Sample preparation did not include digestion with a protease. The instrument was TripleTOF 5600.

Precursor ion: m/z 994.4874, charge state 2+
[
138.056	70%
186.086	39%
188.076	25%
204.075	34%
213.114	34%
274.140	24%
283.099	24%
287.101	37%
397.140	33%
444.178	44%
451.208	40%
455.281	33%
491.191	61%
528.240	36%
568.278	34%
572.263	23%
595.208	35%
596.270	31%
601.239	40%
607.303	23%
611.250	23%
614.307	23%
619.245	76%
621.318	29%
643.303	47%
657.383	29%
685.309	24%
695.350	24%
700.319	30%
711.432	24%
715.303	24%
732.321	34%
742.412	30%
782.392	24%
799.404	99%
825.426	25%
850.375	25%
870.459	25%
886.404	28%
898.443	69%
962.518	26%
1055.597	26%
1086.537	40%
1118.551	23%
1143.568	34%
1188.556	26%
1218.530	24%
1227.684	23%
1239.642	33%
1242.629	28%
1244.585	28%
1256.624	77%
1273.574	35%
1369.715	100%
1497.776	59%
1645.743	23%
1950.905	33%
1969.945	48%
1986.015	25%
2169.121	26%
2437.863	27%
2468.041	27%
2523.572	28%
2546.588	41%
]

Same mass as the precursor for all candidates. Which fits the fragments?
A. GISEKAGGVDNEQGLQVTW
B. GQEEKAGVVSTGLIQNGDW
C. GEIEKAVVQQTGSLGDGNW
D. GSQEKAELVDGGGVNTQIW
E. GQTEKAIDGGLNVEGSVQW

The answer is B. b and y ions matched in the spectrum: 1 for A, 14 for B, 2 for C, 0 for D and 1 for E.

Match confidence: near certain
Peak labels: 1369.715 b14; 799.404 b8; 1256.624 b13; 619.245 y5; 898.443 b9; 491.191 y4; 1497.776 b15; 643.303 b6; 444.178 b4; 601.239 y5-H2O; 1086.537 b11; 186.086 b2; 1143.568 b12; 732.321 y6; 1239.642 b13-NH3; 700.319 b7; 870.459 a9; 715.303 y6-NH3; 572.263 b5